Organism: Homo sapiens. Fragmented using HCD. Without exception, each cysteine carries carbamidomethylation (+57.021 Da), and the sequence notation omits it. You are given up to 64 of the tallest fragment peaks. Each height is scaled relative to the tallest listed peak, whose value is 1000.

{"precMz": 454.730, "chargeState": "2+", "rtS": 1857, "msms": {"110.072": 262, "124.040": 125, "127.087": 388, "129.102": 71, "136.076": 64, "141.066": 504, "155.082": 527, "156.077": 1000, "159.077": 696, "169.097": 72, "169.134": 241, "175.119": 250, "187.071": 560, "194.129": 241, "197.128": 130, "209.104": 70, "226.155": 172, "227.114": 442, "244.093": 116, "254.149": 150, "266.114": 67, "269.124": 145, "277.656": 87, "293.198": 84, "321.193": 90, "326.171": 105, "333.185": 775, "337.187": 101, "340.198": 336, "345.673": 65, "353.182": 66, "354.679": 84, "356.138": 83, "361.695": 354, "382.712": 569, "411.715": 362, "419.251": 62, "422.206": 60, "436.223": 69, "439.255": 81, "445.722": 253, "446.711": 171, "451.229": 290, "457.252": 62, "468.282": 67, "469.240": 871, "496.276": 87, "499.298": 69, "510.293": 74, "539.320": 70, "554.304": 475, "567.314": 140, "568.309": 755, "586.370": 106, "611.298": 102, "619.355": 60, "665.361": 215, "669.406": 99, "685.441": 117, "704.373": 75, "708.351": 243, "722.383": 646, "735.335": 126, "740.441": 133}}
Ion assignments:
m/z 156.077: y1
m/z 227.114: y2
m/z 340.198: y3
m/z 469.240: y4
m/z 568.309: y5
m/z 665.361: y6
m/z 333.185: y6^2+
m/z 722.383: y7
m/z 361.695: y7^2+
m/z 187.071: b2
m/z 244.093: b3
m/z 209.104: y2-H2O
m/z 451.229: y4-H2O
m/z 704.373: y7-H2O
m/z 422.206: b5-H2O
m/z 159.077: a2
m/z 445.722: precursor-H2O^2+
m/z 127.087: int. GP-CO
m/z 155.082: int. GP
m/z 169.134: int. PV-CO
m/z 197.128: int. PV
m/z 254.149: int. GPV
m/z 326.171: int. PVE
m/z 439.255: int. PVEL
m/z 510.293: int. PVELA
m/z 110.072: imm H
Suggested sequence: GEGPVELAH (90%)
PTMs: none
Formula: C39H61N11O14
Intensity explained: 63%
Cleavages seen: 7 of 8
From protein: U5 small nuclear ribonucleoprotein TSSC4 (TSSC4, Q9Y5U2)
Protein positions: 251-259
Taxon: Homo sapiens
Observed mass: 907.445 Da